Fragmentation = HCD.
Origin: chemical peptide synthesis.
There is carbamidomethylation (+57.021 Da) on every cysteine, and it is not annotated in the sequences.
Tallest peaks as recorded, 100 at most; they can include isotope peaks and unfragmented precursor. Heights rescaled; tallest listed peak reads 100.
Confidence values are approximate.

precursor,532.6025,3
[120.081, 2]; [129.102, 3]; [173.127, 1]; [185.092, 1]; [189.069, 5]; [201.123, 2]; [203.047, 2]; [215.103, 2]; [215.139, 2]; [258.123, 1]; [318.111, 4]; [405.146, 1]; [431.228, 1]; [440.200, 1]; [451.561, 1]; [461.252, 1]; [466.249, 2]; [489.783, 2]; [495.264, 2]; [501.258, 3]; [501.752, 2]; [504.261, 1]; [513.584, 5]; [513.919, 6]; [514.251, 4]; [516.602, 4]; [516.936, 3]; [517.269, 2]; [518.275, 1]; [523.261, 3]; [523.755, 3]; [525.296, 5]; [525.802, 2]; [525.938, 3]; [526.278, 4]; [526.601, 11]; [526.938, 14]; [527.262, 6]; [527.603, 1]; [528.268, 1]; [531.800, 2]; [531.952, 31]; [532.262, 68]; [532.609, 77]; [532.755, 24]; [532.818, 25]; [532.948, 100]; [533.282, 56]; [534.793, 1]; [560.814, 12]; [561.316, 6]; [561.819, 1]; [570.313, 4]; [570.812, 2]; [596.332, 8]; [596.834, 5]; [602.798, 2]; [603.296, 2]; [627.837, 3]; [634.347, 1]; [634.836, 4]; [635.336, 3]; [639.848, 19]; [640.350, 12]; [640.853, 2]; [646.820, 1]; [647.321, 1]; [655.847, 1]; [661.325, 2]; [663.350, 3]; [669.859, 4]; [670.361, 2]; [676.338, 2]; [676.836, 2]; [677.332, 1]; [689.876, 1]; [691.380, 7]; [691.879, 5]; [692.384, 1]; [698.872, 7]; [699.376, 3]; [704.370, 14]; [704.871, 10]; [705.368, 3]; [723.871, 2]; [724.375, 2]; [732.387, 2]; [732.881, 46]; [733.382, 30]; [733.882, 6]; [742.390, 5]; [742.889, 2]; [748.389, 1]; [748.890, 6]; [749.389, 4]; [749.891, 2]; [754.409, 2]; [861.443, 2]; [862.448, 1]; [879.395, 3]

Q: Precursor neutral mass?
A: Taking the proton mass 1.00728 off the m/z and then multiplying by 3 gives 1594.786 Da.

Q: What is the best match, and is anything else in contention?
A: MGESAAATASLFQRR 99%

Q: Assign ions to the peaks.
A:
m/z 525.296: y9++
m/z 560.814: y10++
m/z 596.332: y11++
m/z 639.848: y12++
m/z 704.370: y13++
m/z 732.881: y14++
m/z 189.069: b2
m/z 318.111: b3
m/z 405.146: b4
m/z 723.871: y14-H2O++
m/z 526.601: precursor-H2O+++
m/z 173.127: internal SL-CO
m/z 201.123: internal SL
m/z 120.081: imm. F
m/z 525.802: y9++ isotope
m/z 526.938: precursor-H2O+++ isotope
m/z 561.316: y10++ isotope
m/z 561.819: y10++ 2nd isotope
m/z 596.834: y11++ isotope
m/z 640.350: y12++ isotope
m/z 640.853: y12++ 2nd isotope
m/z 704.871: y13++ isotope
m/z 705.368: y13++ 2nd isotope
m/z 724.375: y14-H2O++ isotope
m/z 733.382: y14++ isotope
m/z 733.882: y14++ 2nd isotope

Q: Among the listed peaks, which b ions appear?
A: b2, b3 and b4.

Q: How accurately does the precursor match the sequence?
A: The computed m/z is 532.6035; the error is therefore -1.8 ppm.

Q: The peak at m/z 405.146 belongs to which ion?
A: The peak at m/z 405.146 is assigned to b4, which represents the first 4 residues (MGES), charge 1+.